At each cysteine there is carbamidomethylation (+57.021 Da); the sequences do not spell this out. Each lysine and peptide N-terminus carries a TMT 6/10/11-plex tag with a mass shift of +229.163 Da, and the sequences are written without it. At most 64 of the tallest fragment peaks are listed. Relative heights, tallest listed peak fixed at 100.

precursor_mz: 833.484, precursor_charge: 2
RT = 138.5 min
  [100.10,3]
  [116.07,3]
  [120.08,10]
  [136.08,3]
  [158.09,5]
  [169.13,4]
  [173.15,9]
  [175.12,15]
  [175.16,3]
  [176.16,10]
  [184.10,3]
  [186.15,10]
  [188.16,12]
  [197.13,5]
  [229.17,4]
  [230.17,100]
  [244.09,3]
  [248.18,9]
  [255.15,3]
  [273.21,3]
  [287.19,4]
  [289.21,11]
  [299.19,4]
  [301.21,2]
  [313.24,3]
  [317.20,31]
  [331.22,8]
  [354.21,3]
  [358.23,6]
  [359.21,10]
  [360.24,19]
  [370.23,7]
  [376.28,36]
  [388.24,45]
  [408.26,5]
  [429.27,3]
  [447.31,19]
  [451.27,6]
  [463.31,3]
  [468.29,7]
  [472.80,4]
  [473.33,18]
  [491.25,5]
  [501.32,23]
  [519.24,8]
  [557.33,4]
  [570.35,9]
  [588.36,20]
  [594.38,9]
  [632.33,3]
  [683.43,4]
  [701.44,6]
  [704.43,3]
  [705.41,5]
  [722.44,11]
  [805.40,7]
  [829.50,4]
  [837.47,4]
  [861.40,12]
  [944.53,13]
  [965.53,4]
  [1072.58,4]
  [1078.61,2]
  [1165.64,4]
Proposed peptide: SAISLQDQFAK - 0.99
PTMs: only the fixed ones; Monoisotopic mass: 1664.9503 Da; Share of listed intensity explained: 67%; Bonds covered: 10 of 10; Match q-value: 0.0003
Ions assigned: 120.08 -> Imm-F, 230.17 -> tag ion, 244.09 -> internal-QD, 289.21 -> a1, 317.20 -> b1, 360.24 -> a2, 370.23 -> b2-H2O, 376.28 -> y1, 388.24 -> b2, 447.31 -> y2, 473.33 -> a3, 501.32 -> b3, 570.35 -> b4-H2O, 588.36 -> b4, 594.38 -> y3, 683.43 -> b5-H2O, 701.44 -> b5, 704.43 -> y4-H2O, 705.41 -> y4-NH3, 722.44 -> y4, 829.50 -> b6, 837.47 -> y5, 944.53 -> b7, 965.53 -> y6, 1072.58 -> b8, 1078.61 -> y7, 1165.64 -> y8

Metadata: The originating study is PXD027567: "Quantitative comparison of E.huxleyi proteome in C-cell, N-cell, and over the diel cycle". The biological material was derived from Emiliania huxleyi. Enzyme used for proteolysis: trypsin. Note that the data were acquired on Q Exactive HF with HCD fragmentation.